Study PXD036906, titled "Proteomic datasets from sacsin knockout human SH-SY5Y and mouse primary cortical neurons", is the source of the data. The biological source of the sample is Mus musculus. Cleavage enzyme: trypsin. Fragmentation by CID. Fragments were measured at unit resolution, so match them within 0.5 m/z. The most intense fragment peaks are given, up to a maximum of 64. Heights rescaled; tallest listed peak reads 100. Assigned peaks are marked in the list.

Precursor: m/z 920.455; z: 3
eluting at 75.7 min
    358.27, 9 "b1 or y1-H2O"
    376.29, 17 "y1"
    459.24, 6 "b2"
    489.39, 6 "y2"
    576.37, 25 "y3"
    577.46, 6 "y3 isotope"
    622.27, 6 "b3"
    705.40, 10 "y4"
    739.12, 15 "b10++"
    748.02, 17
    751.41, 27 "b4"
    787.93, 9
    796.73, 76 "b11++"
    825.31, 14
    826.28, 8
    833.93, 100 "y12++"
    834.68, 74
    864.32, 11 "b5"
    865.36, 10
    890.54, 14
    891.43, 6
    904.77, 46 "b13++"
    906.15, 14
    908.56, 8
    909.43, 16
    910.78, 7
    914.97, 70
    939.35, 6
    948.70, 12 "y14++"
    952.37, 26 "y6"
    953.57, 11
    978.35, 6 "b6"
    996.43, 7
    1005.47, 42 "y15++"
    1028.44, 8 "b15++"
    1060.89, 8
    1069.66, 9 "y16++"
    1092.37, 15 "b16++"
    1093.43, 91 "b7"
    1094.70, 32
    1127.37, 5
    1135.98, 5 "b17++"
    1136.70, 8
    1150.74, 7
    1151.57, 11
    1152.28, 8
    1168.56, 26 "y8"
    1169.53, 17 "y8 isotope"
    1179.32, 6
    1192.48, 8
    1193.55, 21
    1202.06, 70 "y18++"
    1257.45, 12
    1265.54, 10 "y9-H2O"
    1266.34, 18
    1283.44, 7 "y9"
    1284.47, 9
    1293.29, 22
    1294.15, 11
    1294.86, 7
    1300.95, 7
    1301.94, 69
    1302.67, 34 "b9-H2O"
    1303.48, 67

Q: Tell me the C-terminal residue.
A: K = lysine.

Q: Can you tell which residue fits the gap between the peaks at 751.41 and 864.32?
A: The spacing of 112.91 matches leucine or isoleucine (L/I), whose residue mass is 113.08.

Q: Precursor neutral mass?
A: 2758.343 Da, obtained as 3 × (m/z − 1.00728).

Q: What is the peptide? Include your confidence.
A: (tmt)-QTYELNDLNRDSESC(cam)ESLK(tmt) (99%)